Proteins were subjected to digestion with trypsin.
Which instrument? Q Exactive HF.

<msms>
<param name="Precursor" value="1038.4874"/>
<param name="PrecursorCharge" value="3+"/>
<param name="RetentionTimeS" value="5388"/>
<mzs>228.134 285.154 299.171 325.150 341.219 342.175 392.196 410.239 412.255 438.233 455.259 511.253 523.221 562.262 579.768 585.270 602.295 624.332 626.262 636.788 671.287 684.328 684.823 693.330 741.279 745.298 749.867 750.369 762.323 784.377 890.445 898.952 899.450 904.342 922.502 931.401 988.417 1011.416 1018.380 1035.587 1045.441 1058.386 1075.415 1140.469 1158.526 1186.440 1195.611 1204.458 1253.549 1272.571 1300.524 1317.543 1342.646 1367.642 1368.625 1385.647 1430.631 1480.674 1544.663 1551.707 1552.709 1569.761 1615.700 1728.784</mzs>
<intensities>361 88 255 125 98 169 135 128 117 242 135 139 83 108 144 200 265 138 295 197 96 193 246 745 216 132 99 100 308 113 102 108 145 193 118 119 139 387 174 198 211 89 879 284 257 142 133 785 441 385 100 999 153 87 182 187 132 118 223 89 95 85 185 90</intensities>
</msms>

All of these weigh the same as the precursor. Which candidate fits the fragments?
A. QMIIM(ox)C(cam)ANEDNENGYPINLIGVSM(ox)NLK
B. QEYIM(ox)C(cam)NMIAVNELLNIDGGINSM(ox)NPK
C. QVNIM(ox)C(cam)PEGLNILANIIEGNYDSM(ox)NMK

C, that is, QVNIM(ox)C(cam)PEGLNILANIIEGNYDSM(ox)NMK. Matched b and y fragment ions: 0 for A, 0 for B and 23 for C.

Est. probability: 95%
Ion assignments: 228.13 b2+; 285.15 int GLN; 299.17 int LAN; 325.15 b3-NH3+; 341.22 int LNI; 342.18 b3+; 392.20 y3+; 412.26 int NILA; 438.23 b4-NH3+; 455.26 b4+; 562.26 y5-CH4SO+; 585.27 b5-NH3+; 602.30 b5+; 624.33 int PEGLNI; 626.26 y5+; 741.28 y6+; 745.30 b6-NH3+; 762.32 b6+; 904.34 y7+; 988.42 b8+; 1011.42 y9-CH4SO+; 1018.38 y8+; 1045.44 b9+; 1058.39 y9-NH3+; 1075.42 y9+; 1158.53 b10+; 1186.44 y10-H2O+; 1204.46 y10+; 1253.55 y11-CH4SO+; 1272.57 b11+; 1300.52 y11-NH3+; 1317.54 y11+; 1367.64 b12-H2O+; 1368.63 b12-NH3+; 1385.65 b12+; 1430.63 y12+; 1480.67 y13-CH4SO+; 1544.66 y13+; 1551.71 y14-CH4SO+; 1552.71 y14-CH4SO+ 13C; 1569.76 b14+; 1615.70 y14+; 1728.78 y15+